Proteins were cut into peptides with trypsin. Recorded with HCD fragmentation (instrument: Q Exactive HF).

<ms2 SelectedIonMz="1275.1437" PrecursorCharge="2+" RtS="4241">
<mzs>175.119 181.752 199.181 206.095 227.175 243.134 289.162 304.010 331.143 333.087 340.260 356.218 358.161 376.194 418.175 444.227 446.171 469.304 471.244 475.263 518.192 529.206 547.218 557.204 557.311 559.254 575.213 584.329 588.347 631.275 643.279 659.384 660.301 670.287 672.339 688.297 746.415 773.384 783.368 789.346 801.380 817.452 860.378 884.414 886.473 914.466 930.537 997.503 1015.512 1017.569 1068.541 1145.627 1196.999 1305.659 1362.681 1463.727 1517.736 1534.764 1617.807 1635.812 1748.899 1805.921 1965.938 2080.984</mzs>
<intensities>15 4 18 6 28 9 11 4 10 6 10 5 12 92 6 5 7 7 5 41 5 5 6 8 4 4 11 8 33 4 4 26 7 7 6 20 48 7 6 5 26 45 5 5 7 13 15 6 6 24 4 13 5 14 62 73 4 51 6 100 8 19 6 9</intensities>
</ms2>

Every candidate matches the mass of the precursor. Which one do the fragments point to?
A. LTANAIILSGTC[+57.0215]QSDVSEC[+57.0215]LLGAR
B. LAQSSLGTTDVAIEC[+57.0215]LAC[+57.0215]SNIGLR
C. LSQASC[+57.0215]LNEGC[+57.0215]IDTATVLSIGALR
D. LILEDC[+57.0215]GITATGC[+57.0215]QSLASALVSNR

Which one? D, LILEDC[+57.0215]GITATGC[+57.0215]QSLASALVSNR.

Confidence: confident, 99%
Peak identities: 175.119 y1, 199.181 a2, 227.175 b2, 243.134 LE internal, 289.162 y2, 331.143 C[+57.0215]GI internal, 333.087 DC[+57.0215]G internal, 340.260 b3, 356.218 ILE internal, 358.161 LED internal, 376.194 y3, 446.171 DC[+57.0215]GI internal, 469.304 b4, 471.244 ILED internal, 475.263 y4, 518.192 LEDC[+57.0215] internal, 584.329 b5, 588.347 y5, 659.384 y6, 746.415 y7, 773.384 a7, 783.368 b7-H2O, 801.380 b7, 817.452 y8, 886.473 a8, 914.466 b8, 930.537 y9, 997.503 b9-H2O, 1015.512 b9, 1017.569 y10, 1068.541 b10-H2O, 1145.627 y11, 1305.659 y12, 1362.681 y13, 1463.727 y14, 1517.736 y15-NH3, 1534.764 y15, 1617.807 y16-H2O, 1635.812 y16, 1748.899 y17, 1805.921 y18, 1965.938 y19, 2080.984 y20